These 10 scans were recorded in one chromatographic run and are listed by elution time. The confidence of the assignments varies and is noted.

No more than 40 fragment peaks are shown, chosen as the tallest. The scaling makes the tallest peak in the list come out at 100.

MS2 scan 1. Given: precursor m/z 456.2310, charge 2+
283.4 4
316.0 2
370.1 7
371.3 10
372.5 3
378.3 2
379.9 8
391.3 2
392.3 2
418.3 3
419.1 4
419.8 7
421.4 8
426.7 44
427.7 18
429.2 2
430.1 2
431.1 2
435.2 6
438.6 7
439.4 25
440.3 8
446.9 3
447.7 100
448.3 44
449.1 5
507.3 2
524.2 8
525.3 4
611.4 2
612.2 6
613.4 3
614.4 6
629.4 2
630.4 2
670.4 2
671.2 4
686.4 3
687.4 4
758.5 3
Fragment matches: 686.4 -> y8 | 524.2 -> b7 | 371.3 -> y4-NH3 | 612.2 -> y7-NH3 | 449.1 -> b6-H2O | 613.4 -> y7-NH3 iso1
First choice: GPAGPSGP[Oxidation]AGK
Match probability: 20%
Alternatives: GPAGP[Oxidation]SGPAGK (confidence 15%); GP[Oxidation]AGPSGPAGK (confidence 5%)

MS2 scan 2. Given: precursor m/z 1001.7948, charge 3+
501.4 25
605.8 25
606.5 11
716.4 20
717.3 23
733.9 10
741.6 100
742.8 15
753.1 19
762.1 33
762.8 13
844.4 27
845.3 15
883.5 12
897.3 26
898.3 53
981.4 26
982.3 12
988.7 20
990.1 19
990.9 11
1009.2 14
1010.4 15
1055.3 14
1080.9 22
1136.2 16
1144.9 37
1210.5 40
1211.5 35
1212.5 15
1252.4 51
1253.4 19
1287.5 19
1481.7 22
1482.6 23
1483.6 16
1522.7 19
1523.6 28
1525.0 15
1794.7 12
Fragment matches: 716.4 -> y7 | 844.4 -> y9 | 1210.5 -> y13 | 605.8 -> y13^2 | 1481.7 -> y16 | 741.6 -> y16^2 | 1252.4 -> y28^2 | 1522.7 -> b17 | 762.1 -> b17^2 | 897.3 -> b20^2 | 1080.9 -> b24^2 | 1144.9 -> b26^2 | 1287.5 -> b29^2 | 717.3 -> b16-H2O^2 | 753.1 -> b17-H2O^2 | 981.4 -> a11 | 845.3 -> y9 iso1 | 1211.5 -> y13 iso1 | 1482.6 -> y16 iso1
First choice: GDRGDP[Oxidation]GPAGLP[Oxidation]GSQGAP[Oxidation]GTP[Oxidation]GPVGAP[Oxidation]GDAGQR
Match probability: 30%
Alternatives: none

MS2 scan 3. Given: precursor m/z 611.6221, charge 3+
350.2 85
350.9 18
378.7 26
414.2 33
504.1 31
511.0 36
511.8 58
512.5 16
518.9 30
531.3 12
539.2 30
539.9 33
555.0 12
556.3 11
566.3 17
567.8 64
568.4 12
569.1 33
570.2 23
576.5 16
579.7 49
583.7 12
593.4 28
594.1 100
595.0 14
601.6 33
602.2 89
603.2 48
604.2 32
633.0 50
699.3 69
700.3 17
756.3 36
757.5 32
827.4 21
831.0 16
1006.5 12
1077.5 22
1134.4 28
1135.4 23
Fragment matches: 602.2 -> y6 | 699.3 -> y7 | 350.2 -> y7^2 | 756.3 -> y8 | 378.7 -> y8^2 | 827.4 -> y9 | 414.2 -> y9^2 | 556.3 -> y12^2 | 633.0 -> y14^2 | 569.1 -> b6 | 1006.5 -> b11 | 504.1 -> b11^2 | 1077.5 -> b12 | 539.2 -> b12^2 | 1134.4 -> b13 | 567.8 -> b13^2 | 831.0 -> y18-H2O^2 | 700.3 -> y7 iso1 | 1135.4 -> b13 iso1
First choice: GPP[Oxidation]GP[Oxidation]MGPP[Oxidation]GLAGPPGESGR
Match probability: 10%
Alternatives: GP[Oxidation]P[Oxidation]GPMGPP[Oxidation]GLAGPPGESGR (confidence 10%); GPP[Oxidation]GPM[Oxidation]GPP[Oxidation]GLAGPPGESGR (confidence 10%)

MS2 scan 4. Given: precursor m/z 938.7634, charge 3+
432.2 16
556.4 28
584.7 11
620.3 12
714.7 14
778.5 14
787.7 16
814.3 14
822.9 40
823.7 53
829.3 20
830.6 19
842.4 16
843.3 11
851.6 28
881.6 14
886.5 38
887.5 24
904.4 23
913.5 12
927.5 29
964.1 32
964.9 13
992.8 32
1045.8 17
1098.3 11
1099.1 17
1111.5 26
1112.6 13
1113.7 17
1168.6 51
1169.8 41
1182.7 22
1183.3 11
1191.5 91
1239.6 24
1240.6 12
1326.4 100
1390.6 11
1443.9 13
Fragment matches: -
First choice: unknown

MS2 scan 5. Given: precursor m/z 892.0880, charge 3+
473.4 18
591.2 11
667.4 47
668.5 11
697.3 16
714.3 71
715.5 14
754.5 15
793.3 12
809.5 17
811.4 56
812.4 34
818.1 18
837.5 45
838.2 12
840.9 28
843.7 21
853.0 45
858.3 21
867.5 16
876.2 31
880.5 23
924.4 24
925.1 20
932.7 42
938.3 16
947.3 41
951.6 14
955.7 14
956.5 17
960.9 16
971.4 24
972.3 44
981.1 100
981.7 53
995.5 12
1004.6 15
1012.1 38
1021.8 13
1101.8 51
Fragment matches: 667.4 -> y7 | 754.5 -> y8 | 811.4 -> y9 | 995.5 -> y11 | 981.1 -> y22^2 | 1101.8 -> y25^2 | 714.3 -> b8 | 971.4 -> b11 | 840.9 -> b19^2 | 876.2 -> b20^2 | 932.7 -> b21^2 | 960.9 -> b22^2 | 1004.6 -> b23^2 | 697.3 -> b8-NH3 | 924.4 -> y10 or y21^2 | 668.5 -> y7 iso1 | 715.5 -> b8 iso1 | 812.4 -> y9 iso1
First choice: GFPGNP[Oxidation]GAP[Oxidation]GSP[Oxidation]GPAGQQGAIGSP[Oxidation]GPAGPR
Match probability: 25%
Alternatives: GFP[Oxidation]GNPGAP[Oxidation]GSP[Oxidation]GPAGQQGAIGSP[Oxidation]GPAGPR (confidence 10%)

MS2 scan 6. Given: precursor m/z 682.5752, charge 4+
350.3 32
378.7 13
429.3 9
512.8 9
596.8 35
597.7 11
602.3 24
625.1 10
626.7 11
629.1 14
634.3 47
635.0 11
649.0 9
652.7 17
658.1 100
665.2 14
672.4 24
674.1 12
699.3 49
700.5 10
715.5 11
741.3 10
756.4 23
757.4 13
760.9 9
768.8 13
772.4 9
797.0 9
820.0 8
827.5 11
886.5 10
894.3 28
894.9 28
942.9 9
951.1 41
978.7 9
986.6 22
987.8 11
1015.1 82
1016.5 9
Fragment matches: 602.3 -> y6 | 699.3 -> y7 | 350.3 -> y7^2 | 756.4 -> y8 | 378.7 -> y8^2 | 827.5 -> y9 | 626.7 -> b14^2 | 768.8 -> b17^2 | 894.9 -> b20^2 | 951.1 -> b21^2 | 986.6 -> b22^2 | 1015.1 -> b23^2 | 700.5 -> y7 iso1 | 757.4 -> y8 iso1
First choice: QGPSGASGERGPP[Oxidation]GPMGPPGLAGPPGESGR
Match probability: 30%
Alternatives: none

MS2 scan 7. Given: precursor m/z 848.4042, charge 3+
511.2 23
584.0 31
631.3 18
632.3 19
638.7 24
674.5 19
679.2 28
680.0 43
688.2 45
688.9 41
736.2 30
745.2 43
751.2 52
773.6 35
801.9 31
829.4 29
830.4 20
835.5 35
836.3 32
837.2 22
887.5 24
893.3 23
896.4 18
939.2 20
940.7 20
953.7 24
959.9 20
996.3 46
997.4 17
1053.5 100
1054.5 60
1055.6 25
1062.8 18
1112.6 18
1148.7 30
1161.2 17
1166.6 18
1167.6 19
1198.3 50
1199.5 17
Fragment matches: 751.2 -> y6 | 939.2 -> y8 | 996.3 -> y9 | 1053.5 -> y10 | 1166.6 -> y11 | 584.0 -> y11^2 | 638.7 -> b11^2 | 688.2 -> b12^2 | 745.2 -> b13^2 | 773.6 -> b14^2 | 801.9 -> b15^2 | 896.4 -> b17^2 | 953.7 -> b18^2 | 1148.7 -> b21^2 | 1198.3 -> b22^2 | 959.9 -> y18-H2O^2 | 679.2 -> b12-H2O^2 | 997.4 -> y9 iso1 | 1054.5 -> y10 iso1
First choice: LNDDFADRDTIVLGGSTDNEFVK isolated at M+2
Match probability: 70%
Alternatives: LN[Deamidated]DDFADRDTIVLGGSTDNEFVK isolated at M+1 (confidence 10%); LNDDFADRDTIVLGGSTDN[Deamidated]EFVK isolated at M+1 (confidence 5%)

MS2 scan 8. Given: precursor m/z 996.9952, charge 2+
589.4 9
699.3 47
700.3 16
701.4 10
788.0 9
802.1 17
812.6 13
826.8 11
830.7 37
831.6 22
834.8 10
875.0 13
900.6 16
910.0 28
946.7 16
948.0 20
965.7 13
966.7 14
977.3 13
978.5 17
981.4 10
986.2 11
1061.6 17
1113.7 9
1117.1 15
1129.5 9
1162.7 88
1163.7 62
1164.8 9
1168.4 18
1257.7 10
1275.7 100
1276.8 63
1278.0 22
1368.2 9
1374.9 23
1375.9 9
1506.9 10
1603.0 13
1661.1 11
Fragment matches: 589.4 -> y5 | 946.7 -> y8 | 1061.6 -> y9 | 1162.7 -> y10 | 1275.7 -> y11 | 1374.9 -> y12 | 1603.0 -> y14 | 802.1 -> y14^2 | 830.7 -> y15^2 | 1257.7 -> y11-H2O | 900.6 -> y17-H2O^2 | 812.6 -> b9-H2O | 1163.7 -> y10 iso1 | 1276.8 -> y11 iso1 | 1375.9 -> y12 iso1
First choice: SSGTGPMVLTDEDILDTIK isolated at M+1
Match probability: 90%
Alternatives: none
Formula: C84H142N20O33S
Backbone bonds with an ion: 8 of 18
Order taken from the database: S1-T4, P6-M7, E12-I14, L15-K19

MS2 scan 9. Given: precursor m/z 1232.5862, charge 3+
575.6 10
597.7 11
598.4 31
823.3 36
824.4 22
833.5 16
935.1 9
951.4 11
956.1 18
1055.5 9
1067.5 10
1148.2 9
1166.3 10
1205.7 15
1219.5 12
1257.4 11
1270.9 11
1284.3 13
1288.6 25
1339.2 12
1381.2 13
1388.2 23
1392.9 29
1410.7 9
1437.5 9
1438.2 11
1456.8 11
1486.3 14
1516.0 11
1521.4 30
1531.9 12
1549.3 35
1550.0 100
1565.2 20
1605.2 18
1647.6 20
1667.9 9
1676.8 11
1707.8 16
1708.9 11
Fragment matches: -
First choice: unknown

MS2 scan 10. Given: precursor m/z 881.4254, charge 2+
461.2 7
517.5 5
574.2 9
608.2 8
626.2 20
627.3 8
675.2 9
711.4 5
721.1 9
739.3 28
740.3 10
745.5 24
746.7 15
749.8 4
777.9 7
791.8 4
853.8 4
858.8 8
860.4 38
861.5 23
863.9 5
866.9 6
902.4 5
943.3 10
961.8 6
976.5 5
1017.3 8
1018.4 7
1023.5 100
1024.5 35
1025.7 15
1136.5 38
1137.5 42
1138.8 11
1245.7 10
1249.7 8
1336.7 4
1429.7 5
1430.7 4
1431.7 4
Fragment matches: 517.5 -> y5 | 745.5 -> y7 | 860.4 -> y8 | 1023.5 -> y9 | 1136.5 -> y10 | 1249.7 -> y11 | 1336.7 -> y12 | 626.2 -> b5 | 739.3 -> b6 | 902.4 -> b7 | 1017.3 -> b8 | 1245.7 -> b10 | 1429.7 -> b12 | 608.2 -> b5-H2O | 721.1 -> b6-H2O | 711.4 -> a6 | 627.3 -> b5 iso1 | 740.3 -> b6 iso1 | 861.5 -> y8 iso1 | 1024.5 -> y9 iso1 | 1430.7 -> b12 iso1
First choice: YDFSLIYDPMAIASR
Match probability: 99%
Alternatives: none
Formula: C81H120N18O24S
Mass error: -4.6 ppm
Backbone bonds with an ion: 8 of 14
Order taken from the database: Y1-F3, P9-M10, A11-I12, A13-R15

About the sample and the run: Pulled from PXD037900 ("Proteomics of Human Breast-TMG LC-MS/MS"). Triton X-100 decellularization, freeze-drying; urea/ProteaseMAX solubilization, DTT/chloroacetamide, trypsin/LysC digestion, C18 SPE cleanup; nanoLC (PepMap C18) on LTQ-Orbitrap Elite, data-dependent MS/MS. Sample details: organism: Homo sapiens; material: decellularized breast tissue extracellular matrix; method: nanoLC-MS/MS, LTQ-Orbitrap Elite. The proteins were cleaved with trypsin. MS2 fragmentation method: CID. The fragment scans are low resolution (about ±0.5 m/z).